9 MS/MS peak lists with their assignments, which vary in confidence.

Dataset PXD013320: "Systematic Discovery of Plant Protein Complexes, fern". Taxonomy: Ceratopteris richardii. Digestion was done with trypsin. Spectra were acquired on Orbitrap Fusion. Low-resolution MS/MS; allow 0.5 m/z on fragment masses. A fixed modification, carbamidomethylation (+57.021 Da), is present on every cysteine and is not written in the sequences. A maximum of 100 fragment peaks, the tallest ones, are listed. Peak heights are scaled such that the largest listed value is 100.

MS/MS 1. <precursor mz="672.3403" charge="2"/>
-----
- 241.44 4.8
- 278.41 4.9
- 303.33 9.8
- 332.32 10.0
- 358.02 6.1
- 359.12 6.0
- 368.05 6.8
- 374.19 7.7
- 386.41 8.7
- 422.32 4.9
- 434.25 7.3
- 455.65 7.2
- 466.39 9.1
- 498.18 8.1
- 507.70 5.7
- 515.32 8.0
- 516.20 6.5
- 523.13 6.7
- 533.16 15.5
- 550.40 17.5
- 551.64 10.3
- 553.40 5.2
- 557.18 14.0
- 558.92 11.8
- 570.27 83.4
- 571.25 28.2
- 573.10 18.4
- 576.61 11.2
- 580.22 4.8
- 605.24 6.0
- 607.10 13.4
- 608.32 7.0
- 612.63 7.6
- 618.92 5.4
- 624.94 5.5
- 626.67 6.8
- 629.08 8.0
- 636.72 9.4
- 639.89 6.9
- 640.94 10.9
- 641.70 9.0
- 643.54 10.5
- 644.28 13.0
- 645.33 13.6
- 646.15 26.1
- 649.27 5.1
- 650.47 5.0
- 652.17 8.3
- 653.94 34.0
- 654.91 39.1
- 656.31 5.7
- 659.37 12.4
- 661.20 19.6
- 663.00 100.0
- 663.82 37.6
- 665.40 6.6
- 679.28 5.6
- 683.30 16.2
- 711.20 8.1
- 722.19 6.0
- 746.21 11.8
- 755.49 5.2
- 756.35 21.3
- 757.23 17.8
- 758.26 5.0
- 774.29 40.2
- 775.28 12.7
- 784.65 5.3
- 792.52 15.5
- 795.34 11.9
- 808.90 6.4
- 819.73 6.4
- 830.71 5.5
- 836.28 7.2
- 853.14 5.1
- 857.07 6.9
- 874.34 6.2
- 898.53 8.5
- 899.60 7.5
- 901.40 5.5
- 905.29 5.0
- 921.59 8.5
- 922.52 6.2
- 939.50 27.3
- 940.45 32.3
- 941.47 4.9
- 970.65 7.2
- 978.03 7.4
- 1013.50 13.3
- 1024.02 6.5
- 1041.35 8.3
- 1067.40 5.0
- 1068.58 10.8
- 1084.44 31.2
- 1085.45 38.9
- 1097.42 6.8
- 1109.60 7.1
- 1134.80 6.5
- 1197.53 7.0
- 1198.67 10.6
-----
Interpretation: MQADNTLPVAQR, confident
Molecular formula: C55H94N18O19S | Precursor error: -0.2 ppm | Residues the ladder does not order: M1-Q2, N5-T6, P8-V9, Q11-R12
Interpreted peaks:
663.00 → precursor-H2O++
570.27 → y5
774.29 → b7
1084.44 → y10
571.25 → y5 13C
756.35 → b7-H2O
661.20 → b6
683.30 → y6
1013.50 → y9
644.28 → b6-NH3
775.28 → b7 13C
898.53 → y8
1041.35 → b10
374.19 → y3
665.40 → y6-H2O
1067.40 → y10-NH3

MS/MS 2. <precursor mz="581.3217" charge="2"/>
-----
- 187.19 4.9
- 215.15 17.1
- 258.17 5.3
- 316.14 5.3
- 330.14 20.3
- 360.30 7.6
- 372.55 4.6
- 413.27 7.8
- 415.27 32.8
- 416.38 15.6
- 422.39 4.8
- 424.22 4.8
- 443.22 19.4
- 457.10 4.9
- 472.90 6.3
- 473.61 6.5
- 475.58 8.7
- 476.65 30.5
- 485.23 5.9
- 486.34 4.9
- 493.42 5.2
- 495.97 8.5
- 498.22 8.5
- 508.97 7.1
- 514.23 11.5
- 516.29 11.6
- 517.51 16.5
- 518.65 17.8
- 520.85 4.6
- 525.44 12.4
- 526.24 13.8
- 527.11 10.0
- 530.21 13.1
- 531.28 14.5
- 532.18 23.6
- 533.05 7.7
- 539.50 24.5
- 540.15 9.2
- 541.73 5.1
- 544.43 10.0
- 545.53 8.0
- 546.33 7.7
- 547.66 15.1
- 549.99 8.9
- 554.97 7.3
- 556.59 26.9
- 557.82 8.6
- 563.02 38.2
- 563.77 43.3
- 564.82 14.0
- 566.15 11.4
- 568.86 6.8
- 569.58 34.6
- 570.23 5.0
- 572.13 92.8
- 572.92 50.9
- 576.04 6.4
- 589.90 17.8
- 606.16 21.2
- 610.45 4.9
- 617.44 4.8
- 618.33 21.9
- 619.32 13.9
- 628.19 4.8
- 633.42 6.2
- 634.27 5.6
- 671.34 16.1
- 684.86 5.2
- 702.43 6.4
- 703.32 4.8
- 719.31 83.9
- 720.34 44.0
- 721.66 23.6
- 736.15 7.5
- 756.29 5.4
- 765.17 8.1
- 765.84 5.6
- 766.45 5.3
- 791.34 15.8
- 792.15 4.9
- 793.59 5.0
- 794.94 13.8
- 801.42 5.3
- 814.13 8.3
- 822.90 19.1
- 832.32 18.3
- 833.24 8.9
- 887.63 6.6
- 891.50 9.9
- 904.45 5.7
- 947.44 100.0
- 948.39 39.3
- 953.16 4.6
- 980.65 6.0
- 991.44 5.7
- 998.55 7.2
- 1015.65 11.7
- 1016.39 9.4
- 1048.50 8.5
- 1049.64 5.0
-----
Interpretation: LTDITTELQK, confident
Molecular formula: C50H88N12O19 | Precursor error: -0.0 ppm | Residues the ladder does not order: T6-Q9
Interpreted peaks:
947.44 → y8
572.13 → precursor-H2O++
719.31 → y6
720.34 → y6 13C
948.39 → y8 13C
415.27 → a4
618.33 → y5
330.14 → b3
443.22 → b4
832.32 → y7
215.15 → b2
526.24 → b5-H2O
1015.65 → b9
833.24 → y7 13C
1048.50 → y9
998.55 → b9-NH3
702.43 → y6-NH3
756.29 → b7-H2O
258.17 → y2-NH3
1049.64 → y9 13C
187.19 → a2

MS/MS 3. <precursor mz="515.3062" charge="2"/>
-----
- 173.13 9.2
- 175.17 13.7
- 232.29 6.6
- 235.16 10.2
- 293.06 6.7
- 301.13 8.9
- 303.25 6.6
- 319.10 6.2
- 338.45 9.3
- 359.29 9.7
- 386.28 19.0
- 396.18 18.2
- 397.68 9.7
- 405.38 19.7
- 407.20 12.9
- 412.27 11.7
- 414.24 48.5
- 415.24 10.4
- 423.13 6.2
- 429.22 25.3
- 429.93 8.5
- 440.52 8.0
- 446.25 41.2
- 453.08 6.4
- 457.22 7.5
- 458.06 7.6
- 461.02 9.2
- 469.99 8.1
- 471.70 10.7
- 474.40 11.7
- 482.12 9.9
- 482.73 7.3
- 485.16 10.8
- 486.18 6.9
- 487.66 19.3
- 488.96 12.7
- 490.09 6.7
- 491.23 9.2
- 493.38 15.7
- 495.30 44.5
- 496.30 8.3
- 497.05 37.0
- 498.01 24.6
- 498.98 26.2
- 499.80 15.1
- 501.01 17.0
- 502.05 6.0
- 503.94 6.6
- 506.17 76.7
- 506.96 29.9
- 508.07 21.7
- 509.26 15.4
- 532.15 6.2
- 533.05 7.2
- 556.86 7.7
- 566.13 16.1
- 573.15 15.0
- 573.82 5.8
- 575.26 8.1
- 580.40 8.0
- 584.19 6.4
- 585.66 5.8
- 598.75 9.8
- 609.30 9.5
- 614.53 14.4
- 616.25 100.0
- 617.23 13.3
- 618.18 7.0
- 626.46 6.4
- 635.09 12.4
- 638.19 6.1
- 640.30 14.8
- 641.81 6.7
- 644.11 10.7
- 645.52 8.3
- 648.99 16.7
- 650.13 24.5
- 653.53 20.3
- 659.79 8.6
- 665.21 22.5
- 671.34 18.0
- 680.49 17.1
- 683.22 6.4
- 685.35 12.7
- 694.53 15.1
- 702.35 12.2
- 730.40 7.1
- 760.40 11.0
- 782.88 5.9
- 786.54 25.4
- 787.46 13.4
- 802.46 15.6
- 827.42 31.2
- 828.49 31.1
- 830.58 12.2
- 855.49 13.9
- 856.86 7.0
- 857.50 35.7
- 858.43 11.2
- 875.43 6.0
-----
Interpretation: TAAGIVASIAR, confident
Molecular formula: C44H80N14O14 | Precursor error: +0.0 ppm | Residues the ladder does not order: T1-A2, V6-A7, I9-A10
Interpreted peaks:
616.25 → y6
506.17 → precursor-H2O++
414.24 → b5
495.30 → b6-H2O
446.25 → y4
857.50 → y9
786.54 → y8
429.22 → y4-NH3 or y9++
396.18 → b5-H2O
671.34 → b8
855.49 → b10
175.17 → y1
787.46 → y8 13C
617.23 → y6 13C
858.43 → y9 13C
415.24 → b5 13C
359.29 → y3
173.13 → b2
301.13 → b4
496.30 → b6-H2O 13C
584.19 → b7

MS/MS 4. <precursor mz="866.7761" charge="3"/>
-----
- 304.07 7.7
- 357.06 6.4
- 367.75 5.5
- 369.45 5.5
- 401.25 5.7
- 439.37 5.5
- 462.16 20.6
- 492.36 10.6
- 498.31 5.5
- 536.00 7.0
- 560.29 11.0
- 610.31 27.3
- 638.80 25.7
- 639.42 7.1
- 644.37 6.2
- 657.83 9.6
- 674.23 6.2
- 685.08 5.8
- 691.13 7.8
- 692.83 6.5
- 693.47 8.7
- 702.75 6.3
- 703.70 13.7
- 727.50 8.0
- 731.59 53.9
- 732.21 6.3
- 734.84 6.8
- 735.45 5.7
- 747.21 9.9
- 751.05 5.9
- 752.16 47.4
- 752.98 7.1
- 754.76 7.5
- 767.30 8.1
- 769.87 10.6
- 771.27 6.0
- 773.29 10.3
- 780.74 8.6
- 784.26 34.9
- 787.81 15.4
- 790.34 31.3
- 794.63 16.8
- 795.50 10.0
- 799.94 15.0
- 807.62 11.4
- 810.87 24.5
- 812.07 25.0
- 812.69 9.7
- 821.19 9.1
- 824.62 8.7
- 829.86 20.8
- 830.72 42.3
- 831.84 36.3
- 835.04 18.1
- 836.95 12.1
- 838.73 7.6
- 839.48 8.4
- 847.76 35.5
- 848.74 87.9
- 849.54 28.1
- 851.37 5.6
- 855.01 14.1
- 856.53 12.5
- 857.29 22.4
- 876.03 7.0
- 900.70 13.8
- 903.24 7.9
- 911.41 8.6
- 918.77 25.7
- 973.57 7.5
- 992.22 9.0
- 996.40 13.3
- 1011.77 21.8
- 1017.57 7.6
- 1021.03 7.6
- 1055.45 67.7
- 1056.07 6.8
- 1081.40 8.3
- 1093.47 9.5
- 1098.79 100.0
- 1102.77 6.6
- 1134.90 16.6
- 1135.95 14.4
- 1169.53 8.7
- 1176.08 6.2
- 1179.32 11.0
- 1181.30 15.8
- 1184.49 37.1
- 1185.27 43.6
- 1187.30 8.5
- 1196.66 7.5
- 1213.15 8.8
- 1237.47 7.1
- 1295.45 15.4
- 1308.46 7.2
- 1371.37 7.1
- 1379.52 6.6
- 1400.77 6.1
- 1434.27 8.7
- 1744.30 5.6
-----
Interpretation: TETASSDASSSLGGAGPSLPVRPAGLGR, probable
Molecular formula: C107H180N34O41 | Precursor error: +0.7 ppm | Residues the ladder does not order: T1-E2, T3-A4, D7-A8, G13-A15, P17-R28
Interpreted peaks:
1098.79 → y24++
1055.45 → y23++
731.59 → y16++
1184.49 → y26++ or b26++
790.34 → y26+++
610.31 → y12++
638.80 → y13++
918.77 → y20++
1011.77 → y22++
829.86 → b19-H2O++
462.16 → a5 or y9++
787.81 → y17++
996.40 → a11
773.29 → b18-H2O++
304.07 → a3
1017.57 → y10-H2O
1379.52 → b16

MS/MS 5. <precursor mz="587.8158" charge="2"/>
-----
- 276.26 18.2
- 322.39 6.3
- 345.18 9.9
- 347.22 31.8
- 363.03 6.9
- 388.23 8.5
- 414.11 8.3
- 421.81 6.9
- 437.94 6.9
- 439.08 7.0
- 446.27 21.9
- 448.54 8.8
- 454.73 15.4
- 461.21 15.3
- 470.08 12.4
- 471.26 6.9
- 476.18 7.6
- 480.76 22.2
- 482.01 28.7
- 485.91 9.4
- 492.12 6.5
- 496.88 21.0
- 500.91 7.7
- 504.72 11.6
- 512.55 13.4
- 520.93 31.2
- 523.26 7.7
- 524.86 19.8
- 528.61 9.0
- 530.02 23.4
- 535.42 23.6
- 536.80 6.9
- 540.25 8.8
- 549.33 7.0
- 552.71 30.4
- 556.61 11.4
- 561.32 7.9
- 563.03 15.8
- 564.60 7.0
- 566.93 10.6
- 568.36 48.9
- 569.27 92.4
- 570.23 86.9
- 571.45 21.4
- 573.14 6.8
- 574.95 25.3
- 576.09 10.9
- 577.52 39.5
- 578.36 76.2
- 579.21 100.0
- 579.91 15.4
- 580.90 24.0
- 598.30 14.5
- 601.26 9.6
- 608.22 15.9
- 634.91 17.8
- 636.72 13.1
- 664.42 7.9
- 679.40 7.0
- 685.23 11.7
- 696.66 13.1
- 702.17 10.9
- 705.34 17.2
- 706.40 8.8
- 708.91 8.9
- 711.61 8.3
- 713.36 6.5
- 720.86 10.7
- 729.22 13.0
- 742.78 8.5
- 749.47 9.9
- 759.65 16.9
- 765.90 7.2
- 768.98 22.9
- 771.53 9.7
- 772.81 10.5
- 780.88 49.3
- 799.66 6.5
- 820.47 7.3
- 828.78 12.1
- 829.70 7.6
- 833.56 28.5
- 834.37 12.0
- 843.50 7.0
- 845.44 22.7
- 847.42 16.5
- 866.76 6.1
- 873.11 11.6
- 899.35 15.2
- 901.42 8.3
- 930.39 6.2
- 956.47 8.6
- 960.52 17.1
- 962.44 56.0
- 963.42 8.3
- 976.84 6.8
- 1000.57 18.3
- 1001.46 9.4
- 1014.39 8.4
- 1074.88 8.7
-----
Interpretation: IVEQMQVATR, confident
Molecular formula: C49H87N15O16S | Precursor error: -0.5 ppm | Residues the ladder does not order: I1-V2
Interpreted peaks:
579.21 → precursor-H2O++
962.44 → y8
347.22 → y3
833.56 → y7
446.27 → y4
1000.57 → b9
276.26 → y2
705.34 → y6
834.37 → y7 13C
601.26 → b5
1001.46 → b9 13C
706.40 → y6 13C
963.42 → y8 13C

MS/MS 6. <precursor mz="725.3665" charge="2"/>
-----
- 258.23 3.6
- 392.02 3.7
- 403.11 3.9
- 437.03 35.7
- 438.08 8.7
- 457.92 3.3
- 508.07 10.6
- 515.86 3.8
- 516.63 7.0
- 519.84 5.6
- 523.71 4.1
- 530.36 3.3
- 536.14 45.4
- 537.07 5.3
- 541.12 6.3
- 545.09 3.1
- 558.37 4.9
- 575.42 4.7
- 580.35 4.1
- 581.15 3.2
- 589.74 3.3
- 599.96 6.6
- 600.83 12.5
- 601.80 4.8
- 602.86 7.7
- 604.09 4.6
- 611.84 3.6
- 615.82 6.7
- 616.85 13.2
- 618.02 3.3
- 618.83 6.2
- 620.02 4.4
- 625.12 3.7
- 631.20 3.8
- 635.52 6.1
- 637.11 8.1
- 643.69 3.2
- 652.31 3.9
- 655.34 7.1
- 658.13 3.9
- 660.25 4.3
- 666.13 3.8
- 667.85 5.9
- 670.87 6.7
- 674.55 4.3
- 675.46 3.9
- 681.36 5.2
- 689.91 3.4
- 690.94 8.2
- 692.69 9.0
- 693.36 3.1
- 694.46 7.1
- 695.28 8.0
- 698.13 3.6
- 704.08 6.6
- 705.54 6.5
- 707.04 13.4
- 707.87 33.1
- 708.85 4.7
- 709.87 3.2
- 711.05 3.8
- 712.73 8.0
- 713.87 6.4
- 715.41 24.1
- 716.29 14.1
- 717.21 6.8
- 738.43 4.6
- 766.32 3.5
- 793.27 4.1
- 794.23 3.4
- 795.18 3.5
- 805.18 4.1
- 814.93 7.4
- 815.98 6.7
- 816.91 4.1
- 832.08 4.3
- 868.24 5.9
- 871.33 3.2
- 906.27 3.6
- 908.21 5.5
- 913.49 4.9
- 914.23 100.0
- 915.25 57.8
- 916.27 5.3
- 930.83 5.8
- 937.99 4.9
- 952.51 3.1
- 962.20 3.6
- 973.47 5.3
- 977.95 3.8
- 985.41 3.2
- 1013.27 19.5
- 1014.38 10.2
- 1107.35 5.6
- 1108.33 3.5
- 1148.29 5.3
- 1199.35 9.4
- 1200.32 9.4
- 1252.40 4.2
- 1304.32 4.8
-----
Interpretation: SYWVPEIEEAVK, likely
Interpreted peaks:
914.23 → y8
915.25 → y8 13C
536.14 → b4
437.03 → b3
1013.27 → y9
508.07 → a4
1014.38 → y9 13C
1199.35 → y10
438.08 → b3 13C
537.07 → b4 13C

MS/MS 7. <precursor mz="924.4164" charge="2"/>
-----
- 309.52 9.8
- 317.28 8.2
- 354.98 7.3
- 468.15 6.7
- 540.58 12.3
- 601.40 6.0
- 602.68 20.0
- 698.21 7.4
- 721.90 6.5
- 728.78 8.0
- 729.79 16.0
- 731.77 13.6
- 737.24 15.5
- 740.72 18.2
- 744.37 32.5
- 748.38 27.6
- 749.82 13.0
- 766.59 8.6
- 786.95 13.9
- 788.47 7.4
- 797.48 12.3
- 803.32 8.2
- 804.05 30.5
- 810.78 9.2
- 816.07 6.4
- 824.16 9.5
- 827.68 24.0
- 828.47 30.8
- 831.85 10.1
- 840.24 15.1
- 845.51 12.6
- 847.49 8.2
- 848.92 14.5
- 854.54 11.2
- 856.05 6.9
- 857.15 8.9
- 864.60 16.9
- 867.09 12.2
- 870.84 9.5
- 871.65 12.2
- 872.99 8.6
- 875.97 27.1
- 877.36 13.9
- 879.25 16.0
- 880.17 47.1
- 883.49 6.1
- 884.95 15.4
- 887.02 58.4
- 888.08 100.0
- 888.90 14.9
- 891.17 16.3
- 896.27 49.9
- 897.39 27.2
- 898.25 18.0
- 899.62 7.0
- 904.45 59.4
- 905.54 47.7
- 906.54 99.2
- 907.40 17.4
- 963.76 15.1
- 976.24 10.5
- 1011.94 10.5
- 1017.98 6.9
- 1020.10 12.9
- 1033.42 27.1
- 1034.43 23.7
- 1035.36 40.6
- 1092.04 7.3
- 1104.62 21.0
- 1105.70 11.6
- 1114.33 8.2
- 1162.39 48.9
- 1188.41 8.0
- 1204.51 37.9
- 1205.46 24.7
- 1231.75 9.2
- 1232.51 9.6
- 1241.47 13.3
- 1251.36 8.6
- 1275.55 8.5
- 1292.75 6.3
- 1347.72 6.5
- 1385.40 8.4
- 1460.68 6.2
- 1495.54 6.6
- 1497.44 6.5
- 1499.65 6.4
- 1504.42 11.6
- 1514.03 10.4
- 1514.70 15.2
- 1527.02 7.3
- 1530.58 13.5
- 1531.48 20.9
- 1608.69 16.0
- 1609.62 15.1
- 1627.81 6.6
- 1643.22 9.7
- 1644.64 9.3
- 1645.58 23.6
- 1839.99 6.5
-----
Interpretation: EEENNQAETSDGNIIGK, probable
Molecular formula: C73H118N22O34 | Precursor error: +0.1 ppm | Residues the ladder does not order: S10-D11, G12-I14, G16-K17
Interpreted peaks:
904.45 → y9
744.37 → b6
1033.42 → y10
1104.62 → y11
1531.48 → b14
1514.70 → b14-NH3
797.48 → b7-H2O
1105.70 → y11 13C
1232.51 → y12
1644.64 → b15
803.32 → y8
1114.33 → b10-H2O
317.28 → y3
698.21 → y7-H2O
1627.81 → b15-NH3
721.90 → y14-H2O++
1460.68 → y14
601.40 → y6

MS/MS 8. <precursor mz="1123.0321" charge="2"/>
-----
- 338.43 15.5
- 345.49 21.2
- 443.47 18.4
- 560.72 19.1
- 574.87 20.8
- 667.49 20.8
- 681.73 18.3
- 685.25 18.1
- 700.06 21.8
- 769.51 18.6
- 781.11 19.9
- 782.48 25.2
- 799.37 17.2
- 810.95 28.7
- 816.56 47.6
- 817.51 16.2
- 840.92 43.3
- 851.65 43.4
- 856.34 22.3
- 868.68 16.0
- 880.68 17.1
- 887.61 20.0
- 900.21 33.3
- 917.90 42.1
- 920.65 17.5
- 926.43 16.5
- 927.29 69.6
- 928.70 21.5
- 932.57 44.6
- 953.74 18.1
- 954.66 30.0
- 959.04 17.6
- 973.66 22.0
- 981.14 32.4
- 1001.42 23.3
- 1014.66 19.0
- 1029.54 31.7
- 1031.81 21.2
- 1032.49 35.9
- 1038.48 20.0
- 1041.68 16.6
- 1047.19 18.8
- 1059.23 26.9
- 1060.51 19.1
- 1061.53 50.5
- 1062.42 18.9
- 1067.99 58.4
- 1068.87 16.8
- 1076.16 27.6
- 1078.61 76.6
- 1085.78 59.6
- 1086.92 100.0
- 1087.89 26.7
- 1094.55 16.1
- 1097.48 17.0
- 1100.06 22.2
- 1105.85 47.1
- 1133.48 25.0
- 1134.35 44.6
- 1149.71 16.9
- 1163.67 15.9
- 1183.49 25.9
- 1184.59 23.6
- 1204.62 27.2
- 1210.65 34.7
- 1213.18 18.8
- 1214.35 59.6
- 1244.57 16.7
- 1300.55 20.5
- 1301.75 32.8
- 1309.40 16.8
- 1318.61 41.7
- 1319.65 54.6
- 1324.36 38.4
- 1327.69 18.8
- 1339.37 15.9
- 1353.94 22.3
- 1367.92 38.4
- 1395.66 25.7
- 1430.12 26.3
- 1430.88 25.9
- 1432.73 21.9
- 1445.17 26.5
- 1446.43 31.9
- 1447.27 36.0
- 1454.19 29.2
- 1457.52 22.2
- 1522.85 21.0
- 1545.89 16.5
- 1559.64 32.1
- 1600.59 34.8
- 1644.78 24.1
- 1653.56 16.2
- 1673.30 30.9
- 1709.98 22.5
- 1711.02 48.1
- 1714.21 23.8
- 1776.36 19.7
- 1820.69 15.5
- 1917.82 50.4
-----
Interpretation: ASAVEDLLQNATDTNQGPDSAK, confident
Molecular formula: C91H149N27O39 | Precursor error: -0.4 ppm | Residues the ladder does not order: A1-V4, E5-L7, D13-T14, N15-K22
Interpreted peaks:
927.29 → b9
816.56 → y8
1318.61 → y13
1447.27 → y14 13C
1032.49 → y10
1559.64 → y15
1446.43 → y14
1204.62 → y12
1133.48 → y11
685.25 → y7-NH3
959.04 → y18++
799.37 → b8
1041.68 → b10
817.51 → y8 13C
1094.55 → b11-H2O

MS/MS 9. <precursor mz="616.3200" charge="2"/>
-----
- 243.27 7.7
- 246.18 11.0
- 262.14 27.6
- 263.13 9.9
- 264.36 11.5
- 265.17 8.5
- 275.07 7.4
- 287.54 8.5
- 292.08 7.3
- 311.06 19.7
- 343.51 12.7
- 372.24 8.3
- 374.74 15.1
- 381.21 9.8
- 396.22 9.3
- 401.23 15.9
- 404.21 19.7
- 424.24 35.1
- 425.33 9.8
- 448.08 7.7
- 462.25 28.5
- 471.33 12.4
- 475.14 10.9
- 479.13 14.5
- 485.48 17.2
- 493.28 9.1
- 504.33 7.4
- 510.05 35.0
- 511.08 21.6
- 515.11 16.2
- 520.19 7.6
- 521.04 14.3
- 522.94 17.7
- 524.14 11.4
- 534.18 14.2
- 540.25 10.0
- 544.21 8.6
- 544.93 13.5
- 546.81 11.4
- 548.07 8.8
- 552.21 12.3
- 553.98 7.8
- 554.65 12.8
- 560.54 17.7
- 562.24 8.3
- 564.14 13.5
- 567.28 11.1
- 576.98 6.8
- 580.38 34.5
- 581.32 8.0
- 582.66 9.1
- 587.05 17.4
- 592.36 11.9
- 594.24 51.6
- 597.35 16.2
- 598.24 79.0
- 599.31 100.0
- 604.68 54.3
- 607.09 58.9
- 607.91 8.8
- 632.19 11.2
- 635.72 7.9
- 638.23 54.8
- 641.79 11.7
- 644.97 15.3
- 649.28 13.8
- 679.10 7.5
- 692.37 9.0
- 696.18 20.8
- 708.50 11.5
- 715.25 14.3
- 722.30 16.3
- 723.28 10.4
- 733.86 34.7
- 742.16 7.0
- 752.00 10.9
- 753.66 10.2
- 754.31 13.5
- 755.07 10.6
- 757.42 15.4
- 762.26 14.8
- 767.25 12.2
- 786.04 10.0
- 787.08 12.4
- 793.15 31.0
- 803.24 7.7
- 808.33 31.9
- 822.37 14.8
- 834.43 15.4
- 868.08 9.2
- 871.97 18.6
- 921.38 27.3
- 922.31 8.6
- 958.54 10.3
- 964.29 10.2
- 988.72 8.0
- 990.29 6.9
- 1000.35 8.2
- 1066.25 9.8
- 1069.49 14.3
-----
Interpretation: DLPLAQGINFGS, confident
Molecular formula: C55H86N14O18 | Precursor error: +0.8 ppm | Residues the ladder does not order: D1-L4, G7-I8, N9-F10, G11-S12
Interpreted peaks:
607.09 → precursor-H2O++
638.23 → b6
594.24 → y6
424.24 → y4
510.05 → b5
808.33 → b8
793.15 → y8
722.30 → y7
1069.49 → b10
425.33 → y4 13C
520.19 → y5-NH3
292.08 → y3-H2O